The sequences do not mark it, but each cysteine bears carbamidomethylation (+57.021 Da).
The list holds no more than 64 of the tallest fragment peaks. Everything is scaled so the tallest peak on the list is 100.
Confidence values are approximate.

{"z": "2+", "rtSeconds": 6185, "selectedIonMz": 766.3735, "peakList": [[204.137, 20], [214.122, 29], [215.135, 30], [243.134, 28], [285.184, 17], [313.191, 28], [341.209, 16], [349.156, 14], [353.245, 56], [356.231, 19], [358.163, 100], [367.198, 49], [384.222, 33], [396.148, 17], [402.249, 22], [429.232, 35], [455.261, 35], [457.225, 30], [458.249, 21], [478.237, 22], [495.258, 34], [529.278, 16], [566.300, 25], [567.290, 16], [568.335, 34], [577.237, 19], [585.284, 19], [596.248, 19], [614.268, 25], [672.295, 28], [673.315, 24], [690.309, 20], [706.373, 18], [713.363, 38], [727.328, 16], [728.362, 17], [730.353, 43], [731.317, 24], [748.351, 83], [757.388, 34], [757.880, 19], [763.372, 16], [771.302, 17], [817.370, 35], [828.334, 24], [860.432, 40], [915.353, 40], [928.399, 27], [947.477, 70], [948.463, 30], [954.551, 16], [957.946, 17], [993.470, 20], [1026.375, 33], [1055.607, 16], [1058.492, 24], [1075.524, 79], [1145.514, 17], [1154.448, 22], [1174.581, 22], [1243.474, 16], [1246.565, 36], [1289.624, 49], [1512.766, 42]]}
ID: LEDVQSFFAQYGK (firm, 99%)
Modified residues: none; Precursor mass error: -2.0 ppm; Backbone bonds with an ion: 10 of 12; Neutral mass: 1530.732 Da; Order not fixed by the main ion series: L1-E2, G12-K13
Assignments: 358.163 [b3] | 1075.524 [y9] | 947.477 [y8] | 1289.624 [y11] | 367.198 [y3] | 860.432 [y7] | 713.363 [y6] | 495.258 [y4] | 457.225 [b4] | 215.135 [a2] | 948.463 [b8-H2O] | 243.134 [b2] | 566.300 [y5] | 1058.492 [y9-NH3] | 478.237 [y4-NH3] | 1174.581 [y10] | 204.137 [y2] | 585.284 [b5]

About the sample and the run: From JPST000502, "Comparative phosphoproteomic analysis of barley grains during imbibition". Experimental condition: organism: Hordeum vulgare; strain: Golden Promise; material: embryo; extract: phosphopeptide enrichment (HAMMOC, titania). Enzymatic digestion was performed using trypsin. The instrument was TripleTOF 5600.